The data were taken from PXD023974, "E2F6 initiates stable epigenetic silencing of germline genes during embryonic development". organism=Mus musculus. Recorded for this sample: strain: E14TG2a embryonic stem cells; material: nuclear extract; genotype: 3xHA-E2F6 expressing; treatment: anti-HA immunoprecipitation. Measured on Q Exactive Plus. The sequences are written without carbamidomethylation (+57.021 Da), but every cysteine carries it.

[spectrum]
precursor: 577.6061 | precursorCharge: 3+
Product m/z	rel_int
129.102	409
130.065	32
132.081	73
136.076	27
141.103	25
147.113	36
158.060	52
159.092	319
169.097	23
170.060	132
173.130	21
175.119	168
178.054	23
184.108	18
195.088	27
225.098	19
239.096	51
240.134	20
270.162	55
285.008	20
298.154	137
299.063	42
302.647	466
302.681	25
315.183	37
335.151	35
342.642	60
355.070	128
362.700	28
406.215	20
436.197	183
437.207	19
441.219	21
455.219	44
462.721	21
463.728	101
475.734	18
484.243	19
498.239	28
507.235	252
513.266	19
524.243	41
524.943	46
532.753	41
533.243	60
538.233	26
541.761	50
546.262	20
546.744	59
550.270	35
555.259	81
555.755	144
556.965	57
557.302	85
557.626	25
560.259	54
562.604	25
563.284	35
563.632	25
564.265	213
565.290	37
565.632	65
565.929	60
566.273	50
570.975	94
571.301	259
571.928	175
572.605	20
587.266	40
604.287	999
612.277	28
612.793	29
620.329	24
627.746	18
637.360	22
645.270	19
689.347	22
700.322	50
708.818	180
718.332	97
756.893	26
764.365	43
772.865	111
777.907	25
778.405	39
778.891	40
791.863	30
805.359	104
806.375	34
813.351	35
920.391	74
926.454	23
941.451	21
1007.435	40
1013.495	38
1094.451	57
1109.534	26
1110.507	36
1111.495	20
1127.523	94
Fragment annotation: 141.103 [internal PA-CO]; 159.092 [immonium W]; 169.097 [internal PA]; 175.119 [y_1+]; 195.088 [internal GH]; 225.098 [internal HS]; 298.154 [b_2-NH3+]; 302.647 [y_5++]; 315.183 [b_2+]; 335.151 [y_2+]; 362.700 [b_6++]; 406.215 [b_7++]; 436.197 [y_3+]; 437.207 [y_3+ isotope]; 455.219 [b_8-NH3++]; 463.728 [b_8++]; 498.239 [b_9-H2O++]; 507.235 [y_4+]; 555.259 [b_10-H2O++]; 555.755 [b_10-NH3++]; 564.265 [b_10++]; 571.928 [p-NH3+++]; 587.266 [y_5-NH3+]; 604.287 [y_5+]; 612.793 [b_11++]; 620.329 [b_5-NH3+]; 637.360 [b_5+]; 700.322 [y_6-H2O+]; 708.818 [y_13++]; 718.332 [y_6+]; 772.865 [y_14++]; 805.359 [y_7+]; 806.375 [y_7+ isotope]; 920.391 [y_8+]; 926.454 [b_8+]; 1007.435 [y_9+]; 1094.451 [y_10+]; 1110.507 [b_10-NH3+]; 1111.495 [b_10-NH3+ isotope]; 1127.523 [b_10+]
Assignment: WKKGHSSDSNPATCR
Est. probability: 99%
Modified residues: only the fixed ones
Formula: C71H111N25O24S
Precursor mass error: +0.6 ppm
From protein: RRP12-like protein (Rrp12, Q6P5B0)
Protein's organism: Mus musculus
Observed mass: 1729.796 Da